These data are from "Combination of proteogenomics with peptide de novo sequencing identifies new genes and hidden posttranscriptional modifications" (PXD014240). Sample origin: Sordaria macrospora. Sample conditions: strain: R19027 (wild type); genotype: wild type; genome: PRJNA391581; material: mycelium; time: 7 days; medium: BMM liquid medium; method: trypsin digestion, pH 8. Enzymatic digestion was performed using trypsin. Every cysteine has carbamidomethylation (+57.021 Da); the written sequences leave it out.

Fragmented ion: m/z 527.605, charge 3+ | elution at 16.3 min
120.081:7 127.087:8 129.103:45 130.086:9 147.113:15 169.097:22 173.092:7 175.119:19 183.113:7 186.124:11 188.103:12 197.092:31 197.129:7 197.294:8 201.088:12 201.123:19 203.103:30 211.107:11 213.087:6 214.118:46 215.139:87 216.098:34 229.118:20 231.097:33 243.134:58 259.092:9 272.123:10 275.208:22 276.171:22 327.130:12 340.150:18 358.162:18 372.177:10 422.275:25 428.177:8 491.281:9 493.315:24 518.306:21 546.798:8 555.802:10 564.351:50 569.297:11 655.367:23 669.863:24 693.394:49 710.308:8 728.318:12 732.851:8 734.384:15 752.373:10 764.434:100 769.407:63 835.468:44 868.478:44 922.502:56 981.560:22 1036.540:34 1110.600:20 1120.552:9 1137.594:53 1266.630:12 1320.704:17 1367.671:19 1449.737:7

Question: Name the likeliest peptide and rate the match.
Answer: {"VNTETNSAAEAAFKK": "90%"}

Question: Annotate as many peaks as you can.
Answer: 764.434 -> y7 | 922.502 -> y9 | 1137.594 -> y11 | 564.351 -> y5 | 693.394 -> y6 | 214.118 -> b2 | 129.103 -> y1-H2O | 835.468 -> y8 | 1036.540 -> y10 | 216.098 -> internal NT | 231.097 -> internal TE | 197.092 -> b2-NH3 | 203.103 -> internal TE-CO | 422.275 -> y3 | 493.315 -> y4 | 276.171 -> internal FK | 275.208 -> y2 | 1367.671 -> y13 | 147.113 -> y1 | 728.318 -> b7-H2O | 1266.630 -> y12 | 188.103 -> internal NT-CO | 201.088 -> internal AE | 186.124 -> a2 | 569.297 -> y11(2+) | 272.123 -> internal AAE | 130.086 -> y1-NH3 | 1120.552 -> y11-NH3 | 732.851 -> y14-NH3(2+) | 173.092 -> internal AE-CO | 120.081 -> Imm-F | 213.087 -> internal TE-H2O
Likely interfering peptide: LEEVELVNHNTKR, charge 3, m/z 527.62; its peaks: 175.119 -> y1 | 243.134 -> b2 | 372.177 -> b3 | 518.306 -> y4 | 655.367 -> y5 | 769.407 -> y6 | 868.478 -> y7 | 981.560 -> y8 | 1110.600 -> y9